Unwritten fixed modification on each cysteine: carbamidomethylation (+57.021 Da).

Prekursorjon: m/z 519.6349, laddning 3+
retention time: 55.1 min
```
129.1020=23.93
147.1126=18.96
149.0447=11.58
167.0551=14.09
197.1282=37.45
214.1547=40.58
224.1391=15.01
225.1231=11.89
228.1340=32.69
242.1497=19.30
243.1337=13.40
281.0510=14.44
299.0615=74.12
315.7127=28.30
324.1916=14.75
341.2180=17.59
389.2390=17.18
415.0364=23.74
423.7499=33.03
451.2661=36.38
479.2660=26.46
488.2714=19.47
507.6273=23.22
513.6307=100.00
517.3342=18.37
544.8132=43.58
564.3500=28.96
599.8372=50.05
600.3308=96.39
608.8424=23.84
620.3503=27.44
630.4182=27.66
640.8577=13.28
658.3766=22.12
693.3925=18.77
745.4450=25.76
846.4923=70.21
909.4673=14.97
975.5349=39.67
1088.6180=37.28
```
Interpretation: QLVQLETDLKIEK (high)
Mods: none | Elemental formula: C69H121N17O23 | Error: +0.5 ppm | Share of listed intensity explained: 80% | Bond coverage: 10 of 12 | Source protein: RUN and FYVE domain-containing protein 2 (RUFY2, Q8WXA3) | Taxon: Homo sapiens | Neutral mass: 1555.883 Da
Assigned peaks: y1 (147.1126), y3 (389.2390), y4 (517.3342), y5 (630.4182), y5++ (315.7127), y6 (745.4450), y7 (846.4923), y7++ (423.7499), y8 (975.5349), y8++ (488.2714), y9 (1088.6180), y9++ (544.8132), y10++ (608.8424), y11++ (658.3766), b2 (242.1497), b3 (341.2180), y1-H2O (129.1020), y8-H2O++ (479.2660), y10-H2O++ (599.8372), y10-NH3++ (600.3308), b2-H2O (224.1391), b2-NH3 (225.1231), b3-NH3 (324.1916), b4-H2O (451.2661), b5-H2O (564.3500), b6-H2O (693.3925), b8-H2O (909.4673), a2 (214.1547), prec-H2O+++ (513.6307), internal VQ (228.1340), internal LE (243.1337)

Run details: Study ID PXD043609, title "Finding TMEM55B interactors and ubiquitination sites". The sample is from Homo sapiens. Sample details: strain: U2OS; material: cells; genotype: overexpression of TMEM55B-GFP; extract: GFP immunoprecipitation, gel bands. The peptides come from proteins digested with trypsin. The spectra come from Orbitrap Fusion Lumos, and fragmentation was by HCD.